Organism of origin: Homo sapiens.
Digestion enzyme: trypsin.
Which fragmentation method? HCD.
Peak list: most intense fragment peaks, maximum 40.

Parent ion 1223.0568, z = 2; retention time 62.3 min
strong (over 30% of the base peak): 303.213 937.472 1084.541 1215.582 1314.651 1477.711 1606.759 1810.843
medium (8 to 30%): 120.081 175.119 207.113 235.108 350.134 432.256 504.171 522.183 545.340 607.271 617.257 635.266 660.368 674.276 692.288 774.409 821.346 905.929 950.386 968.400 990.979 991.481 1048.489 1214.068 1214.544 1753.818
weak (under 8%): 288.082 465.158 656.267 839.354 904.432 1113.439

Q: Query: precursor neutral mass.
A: 2444.099 Da, from (m/z − 1.00728) × 2.

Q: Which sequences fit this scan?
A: {"SFDDGLGFEYVMFYNDIEKR": "99%"}

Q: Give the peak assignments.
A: 120.081 F immonium, 175.119 y1, 207.113 a2, 235.108 b2, 288.082 internal-DDG, 303.213 y2, 350.134 b3, 432.256 y3, 465.158 b4, 504.171 b5-18, 522.183 b5, 545.340 y4, 607.271 a6, 617.257 b6-18, 635.266 b6, 660.368 y5, 674.276 b7-18, 692.288 b7, 774.409 y6, 821.346 b8-18, 839.354 b8, 905.929 y14(2+), 937.472 y7, 950.386 b9-18, 968.400 b9, 990.979 y16(2+), 991.481 y16(2+) iso1, 1048.489 y17(2+), 1084.541 y8, 1214.544 prec-17(2+), 1215.582 y9, 1314.651 y10, 1477.711 y11, 1606.759 y12, 1753.818 y13, 1810.843 y14

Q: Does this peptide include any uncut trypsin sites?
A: Count: 1. Location: after K19.

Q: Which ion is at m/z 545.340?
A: m/z 545.340 represents y4, namely the last 4 residues (IEKR), charge 1+.

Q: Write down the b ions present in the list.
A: b2, b3, b4, b5, b6, b7, b8 and b9.

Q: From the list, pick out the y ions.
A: y1, y2, y3, y4, y5, y6, y7, y8, y9, y10, y11, y12, y13, y14, y16 and y17.